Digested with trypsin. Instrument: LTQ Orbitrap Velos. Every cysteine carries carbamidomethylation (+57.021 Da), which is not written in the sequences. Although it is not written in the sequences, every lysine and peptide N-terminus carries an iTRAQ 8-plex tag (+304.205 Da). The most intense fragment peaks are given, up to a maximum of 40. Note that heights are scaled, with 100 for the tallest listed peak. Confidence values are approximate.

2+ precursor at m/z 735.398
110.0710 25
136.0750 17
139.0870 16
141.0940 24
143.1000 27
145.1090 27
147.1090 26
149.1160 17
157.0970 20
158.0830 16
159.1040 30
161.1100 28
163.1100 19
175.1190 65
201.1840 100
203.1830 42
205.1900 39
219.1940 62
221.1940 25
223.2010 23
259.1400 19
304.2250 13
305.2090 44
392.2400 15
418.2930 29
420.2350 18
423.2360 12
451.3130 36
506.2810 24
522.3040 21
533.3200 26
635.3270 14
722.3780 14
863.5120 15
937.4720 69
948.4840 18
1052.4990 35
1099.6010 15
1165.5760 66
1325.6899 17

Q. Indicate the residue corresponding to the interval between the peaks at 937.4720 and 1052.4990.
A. The interval measures 115.0270 and matches aspartate (D), residue mass 115.0269.

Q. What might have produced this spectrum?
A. LDTNAEVFTR
Confidence: 99%
Alternative assignments: none

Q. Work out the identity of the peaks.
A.
175.12 y1
259.14 y2-17
418.29 b1
423.24 y3
522.30 y4
533.32 b2
722.38 y6
937.47 y8
948.48 b6
1052.50 y9